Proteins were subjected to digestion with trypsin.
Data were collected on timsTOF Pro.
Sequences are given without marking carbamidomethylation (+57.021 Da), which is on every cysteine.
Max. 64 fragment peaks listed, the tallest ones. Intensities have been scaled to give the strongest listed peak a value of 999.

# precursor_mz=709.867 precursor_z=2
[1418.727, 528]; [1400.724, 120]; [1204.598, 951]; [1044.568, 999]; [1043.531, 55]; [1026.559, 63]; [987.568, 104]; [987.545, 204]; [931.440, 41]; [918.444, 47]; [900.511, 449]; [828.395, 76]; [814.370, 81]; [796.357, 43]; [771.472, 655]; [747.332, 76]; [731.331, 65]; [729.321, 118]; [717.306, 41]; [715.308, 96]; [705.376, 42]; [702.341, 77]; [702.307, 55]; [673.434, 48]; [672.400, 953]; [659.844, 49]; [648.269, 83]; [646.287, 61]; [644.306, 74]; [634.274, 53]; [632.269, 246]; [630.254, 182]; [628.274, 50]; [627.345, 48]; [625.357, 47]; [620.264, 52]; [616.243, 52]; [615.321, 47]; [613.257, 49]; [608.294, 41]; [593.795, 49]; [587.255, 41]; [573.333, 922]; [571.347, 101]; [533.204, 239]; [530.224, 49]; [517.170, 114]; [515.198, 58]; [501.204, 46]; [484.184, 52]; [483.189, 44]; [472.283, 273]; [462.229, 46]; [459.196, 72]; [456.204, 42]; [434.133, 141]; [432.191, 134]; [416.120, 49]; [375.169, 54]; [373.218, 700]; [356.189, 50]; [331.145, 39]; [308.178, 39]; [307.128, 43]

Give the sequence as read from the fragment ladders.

The neutral mass calculated from the precursor m/z 709.867 and charge 2+ is 1417.719 Da.

y-ion ladder, read starting at the C-terminus, from H2O plus a proton (19.018):
y ion 373.218: +354.200 = a gap of unknown composition
y ion 472.283: +99.065 = V
y ion 573.333: +101.050 = T
y ion 672.400: +99.067 = V
y ion 771.472: +99.072 = V
y ion 900.511: +129.039 = E
y ion 987.545: +87.034 = S
y ion 1044.568: +57.023 = G
y ion 1204.598: +160.030 = C(+57.02)
Remaining mass between the last y ion and MH+: 214.13 = a gap, perhaps L/I + T

For the b series, read from the N-terminus and start from a proton (1.007):
b ion 375.169: +374.162 = a gap of unknown composition
b ion 432.191: +57.022 = G
b ion 648.269: +216.078 = a gap, perhaps D + T, or E + S
b ion 747.332: +99.063 = V

These singly charged ions give only part of the sequence: {214.13}CGSEVVTV{354.200}.

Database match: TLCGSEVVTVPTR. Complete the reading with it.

TL accounts for the 214.13 gap (calc. 214.132).
PTR accounts for the 354.200 gap (calc. 354.202).
The peptide's calculated mass is 1417.724 Da.

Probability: 99%
Explained peaks:
int LCG: 331.145
y3-NH3: 356.189
y3: 373.218
b3: 375.169
b4: 432.191
int CGSE: 434.133
y4: 472.283
y5: 573.333
y11-H2O²⁺: 593.795
b6-H2O: 630.254
b6: 648.269
y6: 672.400
b7-H2O: 729.321
b7: 747.332
y7: 771.472
b8-H2O: 828.395
y8: 900.511
y9: 987.545
y10-H2O: 1026.559
y10: 1044.568
y11: 1204.598
parent: 1418.727